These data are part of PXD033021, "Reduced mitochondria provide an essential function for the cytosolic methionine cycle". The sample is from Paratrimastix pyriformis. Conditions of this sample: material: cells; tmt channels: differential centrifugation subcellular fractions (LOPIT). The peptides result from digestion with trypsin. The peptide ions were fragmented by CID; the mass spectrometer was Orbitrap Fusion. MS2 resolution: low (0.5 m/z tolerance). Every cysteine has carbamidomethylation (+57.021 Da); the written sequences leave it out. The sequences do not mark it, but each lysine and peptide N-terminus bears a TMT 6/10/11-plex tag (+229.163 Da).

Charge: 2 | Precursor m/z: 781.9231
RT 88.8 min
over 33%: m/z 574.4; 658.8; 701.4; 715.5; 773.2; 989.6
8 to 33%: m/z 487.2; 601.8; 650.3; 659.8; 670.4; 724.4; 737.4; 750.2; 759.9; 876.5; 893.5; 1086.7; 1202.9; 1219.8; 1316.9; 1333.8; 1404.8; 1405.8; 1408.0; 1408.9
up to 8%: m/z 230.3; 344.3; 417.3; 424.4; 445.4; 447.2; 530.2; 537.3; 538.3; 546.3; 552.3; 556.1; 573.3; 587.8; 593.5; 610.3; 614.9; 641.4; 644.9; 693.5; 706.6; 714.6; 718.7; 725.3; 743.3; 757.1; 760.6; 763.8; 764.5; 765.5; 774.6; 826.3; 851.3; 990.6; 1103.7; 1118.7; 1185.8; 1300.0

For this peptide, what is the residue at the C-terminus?
Aspartate, i.e. D.

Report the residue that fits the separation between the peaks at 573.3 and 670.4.
The gap amounts to 97.1; the matching residue is proline (P) at residue mass 97.1.

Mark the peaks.
573.3: y5
670.4: y6 +P
989.6: y8 +YR
1118.7: y9 +E
1219.8: y10 +T
445.4: b2 +NT
574.4: b3 +E
737.4: b4 +Y
893.5: b5 +R
1103.7: b7 +PI
1202.9: b8 +V
1316.9: b9 +N
658.8: b9 2+
715.5: b10 2+ +I
876.5: b5-NH3
1086.7: b7-NH3
1185.8: b8-NH3
417.3: a2
546.3: a3
773.2: parent-H2O 2+

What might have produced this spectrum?
NTEYRPIVNID [0.99]

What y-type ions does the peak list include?
y5, y6, y8, y9 and y10.

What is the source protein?
Large ribosomal subunit protein uL15 (PAPYR_1399, A0ABQ8UV06), residues 222 to 232.